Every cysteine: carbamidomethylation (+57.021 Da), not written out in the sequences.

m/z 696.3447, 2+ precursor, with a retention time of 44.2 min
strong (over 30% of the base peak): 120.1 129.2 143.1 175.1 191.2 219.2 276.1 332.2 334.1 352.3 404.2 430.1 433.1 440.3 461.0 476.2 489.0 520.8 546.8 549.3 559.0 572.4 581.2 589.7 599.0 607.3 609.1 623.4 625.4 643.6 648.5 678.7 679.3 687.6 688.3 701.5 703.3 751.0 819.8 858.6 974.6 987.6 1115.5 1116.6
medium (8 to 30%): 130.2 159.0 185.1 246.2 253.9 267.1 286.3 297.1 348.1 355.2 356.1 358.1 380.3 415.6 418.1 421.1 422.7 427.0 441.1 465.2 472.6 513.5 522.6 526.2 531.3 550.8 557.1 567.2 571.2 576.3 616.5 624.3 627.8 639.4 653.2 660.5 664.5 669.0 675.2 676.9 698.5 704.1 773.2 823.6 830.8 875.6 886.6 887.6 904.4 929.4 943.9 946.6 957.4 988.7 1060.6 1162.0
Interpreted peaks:
175.1,y1 +R
418.1,y3 +WG
703.3,y5 +RE
875.6,y7 +GD
946.6,y8 +A
1060.6,y9 +N
219.2,b2 +AF
332.2,b3 +L
974.6,b9
929.4,y8-NH3
957.4,b9-NH3
191.2,a2
687.6,prec-H2O++
120.1,F immonium
159.0,W immonium
Putative IDs: {"AFLNAGDREWGR": 0.99}
Chemical formula: C61H90N20O18 | Calculated monoisotopic mass: 1390.6742 Da | Intensity explained: 19% | Backbone bonds with an ion: 7 of 11 | Residues the ladder does not order: A1-F2, G6-D7, R8-E9, W10-G11

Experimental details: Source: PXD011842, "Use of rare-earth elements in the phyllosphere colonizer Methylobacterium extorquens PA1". Sample: Methylorubrum extorquens PA1. Experimental condition: strain: PA1; material: bacterial cells. The protein sample was treated with trypsin for digestion. Mass spectrometer Orbitrap Fusion, fragmentation HCD. Low-resolution MS/MS; allow 0.5 m/z on fragment masses.